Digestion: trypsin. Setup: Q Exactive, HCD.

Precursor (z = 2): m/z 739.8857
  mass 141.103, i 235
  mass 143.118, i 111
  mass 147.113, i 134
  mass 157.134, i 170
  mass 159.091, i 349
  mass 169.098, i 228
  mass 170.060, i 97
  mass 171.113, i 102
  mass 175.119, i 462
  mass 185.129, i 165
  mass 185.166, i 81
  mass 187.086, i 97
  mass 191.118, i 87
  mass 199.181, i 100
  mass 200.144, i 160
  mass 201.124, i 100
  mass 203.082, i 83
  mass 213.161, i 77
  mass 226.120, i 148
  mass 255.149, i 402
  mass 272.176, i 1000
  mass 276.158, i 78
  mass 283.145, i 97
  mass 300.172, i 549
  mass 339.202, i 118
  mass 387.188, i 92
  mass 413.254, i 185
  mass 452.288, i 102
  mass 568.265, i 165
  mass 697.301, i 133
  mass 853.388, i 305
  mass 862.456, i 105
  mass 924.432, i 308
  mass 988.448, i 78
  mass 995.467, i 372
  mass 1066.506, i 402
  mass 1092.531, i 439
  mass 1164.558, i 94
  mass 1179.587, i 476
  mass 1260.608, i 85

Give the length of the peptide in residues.
Residues: 13.

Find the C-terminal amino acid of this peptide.
Lysine [K].

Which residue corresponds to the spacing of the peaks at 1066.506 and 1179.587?
Measured gap 113.081 versus residue mass 113.084: a match to leucine or isoleucine (L/I).

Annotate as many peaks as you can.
{"y1 +K": 147.113, "y2 +E": 276.158, "y4 +YE": 568.265, "y5 +E": 697.301, "y7 +GV": 853.388, "y8 +A": 924.432, "y9 +A": 995.467, "y10 +A": 1066.506, "y11 +L": 1179.587, "b2 +WL": 300.172, "b3 +L": 413.254, "y3-H2O": 387.188, "a2": 272.176, "int. LA-CO": 157.134, "int. LA": 185.129, "imm. W": 159.091}

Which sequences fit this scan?
  WLLAAAGVEYEEK (fairly confident, 90%)